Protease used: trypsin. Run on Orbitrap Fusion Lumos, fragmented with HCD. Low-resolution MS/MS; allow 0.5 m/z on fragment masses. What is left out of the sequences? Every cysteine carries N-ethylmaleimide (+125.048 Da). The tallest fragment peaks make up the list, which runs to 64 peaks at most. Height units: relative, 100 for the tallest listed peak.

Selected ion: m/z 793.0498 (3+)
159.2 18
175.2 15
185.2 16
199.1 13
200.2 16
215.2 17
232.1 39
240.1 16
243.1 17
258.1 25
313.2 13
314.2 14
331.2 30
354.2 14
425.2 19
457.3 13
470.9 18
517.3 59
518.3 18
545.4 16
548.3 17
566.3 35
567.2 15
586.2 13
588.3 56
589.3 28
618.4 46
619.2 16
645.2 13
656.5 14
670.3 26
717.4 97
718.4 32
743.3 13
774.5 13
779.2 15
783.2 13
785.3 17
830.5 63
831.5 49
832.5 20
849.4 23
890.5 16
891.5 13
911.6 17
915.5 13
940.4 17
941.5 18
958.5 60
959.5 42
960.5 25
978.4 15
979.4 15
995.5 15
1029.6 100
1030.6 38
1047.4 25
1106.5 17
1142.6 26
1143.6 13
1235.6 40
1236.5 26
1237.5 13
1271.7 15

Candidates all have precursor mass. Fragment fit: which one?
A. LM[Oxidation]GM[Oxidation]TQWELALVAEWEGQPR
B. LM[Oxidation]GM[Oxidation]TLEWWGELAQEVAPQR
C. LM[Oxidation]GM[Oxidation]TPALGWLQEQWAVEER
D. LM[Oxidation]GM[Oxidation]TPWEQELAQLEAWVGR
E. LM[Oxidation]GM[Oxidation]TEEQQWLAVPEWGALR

D fits best. Looking at matched b and y ions, we get 6 for A, 7 for B, 3 for C, 16 for D and 3 for E.

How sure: very strong, 99%
Fragment assignments: 1029.6 is y9+, 717.4 is y6+, 830.5 is y7+, 958.5 is y8+, 517.3 is y4+, 588.3 is y5+, 618.4 is b10++, 959.5 is y8+ iso1, 1235.6 is b10+, 232.1 is y2+, 566.3 is b5+, 718.4 is y6+ iso1, 331.2 is y3+, 589.3 is y5+ iso1, 1142.6 is y10+, 1236.5 is b10+ iso1, 849.4 is b7+, 159.2 is imm. W, 518.3 is y4+ iso1, 215.2 is y2-NH3+, 243.1 is b2-H2O+, 1106.5 is b9+, 548.3 is b5-H2O+, 175.2 is y1+, 567.2 is b5+ iso1, 978.4 is b8+, 1271.7 is y11+, 314.2 is y3-NH3+, 1143.6 is y10+ iso1, 774.5 is b13++, 645.2 is b6-H2O+, 313.2 is y3-H2O+